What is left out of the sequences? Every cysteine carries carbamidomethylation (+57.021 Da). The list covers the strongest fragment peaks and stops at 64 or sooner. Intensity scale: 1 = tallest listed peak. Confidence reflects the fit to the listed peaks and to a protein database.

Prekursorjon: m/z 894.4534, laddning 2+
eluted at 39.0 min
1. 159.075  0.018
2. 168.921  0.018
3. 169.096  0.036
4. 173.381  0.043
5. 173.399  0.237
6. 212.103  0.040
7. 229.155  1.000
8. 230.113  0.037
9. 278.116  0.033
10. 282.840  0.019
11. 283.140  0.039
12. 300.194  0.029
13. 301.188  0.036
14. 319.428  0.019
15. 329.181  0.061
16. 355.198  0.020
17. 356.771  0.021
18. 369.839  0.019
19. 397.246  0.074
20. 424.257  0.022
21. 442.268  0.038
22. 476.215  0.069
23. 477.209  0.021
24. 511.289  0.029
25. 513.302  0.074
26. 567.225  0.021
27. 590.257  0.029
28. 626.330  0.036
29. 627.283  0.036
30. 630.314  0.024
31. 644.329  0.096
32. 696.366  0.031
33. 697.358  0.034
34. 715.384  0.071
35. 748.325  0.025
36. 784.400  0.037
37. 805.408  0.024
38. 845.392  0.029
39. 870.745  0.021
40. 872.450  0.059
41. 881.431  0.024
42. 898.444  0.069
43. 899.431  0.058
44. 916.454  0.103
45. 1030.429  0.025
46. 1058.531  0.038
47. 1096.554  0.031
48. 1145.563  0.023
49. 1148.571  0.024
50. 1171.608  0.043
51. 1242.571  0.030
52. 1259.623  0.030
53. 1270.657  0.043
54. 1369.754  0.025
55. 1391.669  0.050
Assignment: TGAVLAMASNPTYNPAPL, 99%
Precursor mass error: -0.1 ppm
Intensity explained: 68%
Backbone bonds with an ion: 11 of 17
Protein match: Penicillin-binding protein A (pbpA, A0A0D8FUB7)
Location: 162-179
Precursor neutral mass: 1786.892 Da
Fragment ions:
1. 159.075  0.018 b(2)
2. 168.921  0.018 unassigned
3. 169.096  0.036 internal PA
4. 173.381  0.043 unassigned
5. 173.399  0.237 unassigned
6. 212.103  0.040 b(3)-H2O
7. 229.155  1.000 y(2)
8. 230.113  0.037 b(3)
9. 278.116  0.033 internal YN
10. 282.840  0.019 unassigned
11. 283.140  0.039 internal NPA
12. 300.194  0.029 y(3)
13. 301.188  0.036 a(4)
14. 319.428  0.019 unassigned
15. 329.181  0.061 b(4)
16. 355.198  0.020 unassigned
17. 356.771  0.021 unassigned
18. 369.839  0.019 unassigned
19. 397.246  0.074 y(4)
20. 424.257  0.022 b(5)-H2O
21. 442.268  0.038 b(5)
22. 476.215  0.069 internal NPTY
23. 477.209  0.021 unassigned
24. 511.289  0.029 y(5)
25. 513.302  0.074 b(6)
26. 567.225  0.021 unassigned
27. 590.257  0.029 unassigned
28. 626.330  0.036 b(7)-H2O
29. 627.283  0.036 unassigned
30. 630.314  0.024 unassigned
31. 644.329  0.096 unassigned
32. 696.366  0.031 unassigned
33. 697.358  0.034 b(8)-H2O
34. 715.384  0.071 b(8)
35. 748.325  0.025 unassigned
36. 784.400  0.037 b(9)-H2O
37. 805.408  0.024 unassigned
38. 845.392  0.029 unassigned
39. 870.745  0.021 unassigned
40. 872.450  0.059 y(8)
41. 881.431  0.024 unassigned
42. 898.444  0.069 b(10)-H2O
43. 899.431  0.058 b(10)-NH3
44. 916.454  0.103 b(10)
45. 1030.429  0.025 unassigned
46. 1058.531  0.038 unassigned
47. 1096.554  0.031 b(12)-H2O
48. 1145.563  0.023 unassigned
49. 1148.571  0.024 unassigned
50. 1171.608  0.043 unassigned
51. 1242.571  0.030 unassigned
52. 1259.623  0.030 b(13)-H2O
53. 1270.657  0.043 unassigned
54. 1369.754  0.025 unassigned
55. 1391.669  0.050 b(14)

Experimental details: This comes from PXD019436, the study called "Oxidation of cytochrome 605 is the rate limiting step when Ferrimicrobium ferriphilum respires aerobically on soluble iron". Sample source (organism): Ferrimicrobium acidiphilum DSM 19497. The sample: run type: fraction series; strain: DSM 19497; material: cells; fraction: basic reverse phase fraction 11. Proteins were digested with trypsin. Fragment spectra were generated by HCD and measured on Orbitrap Fusion.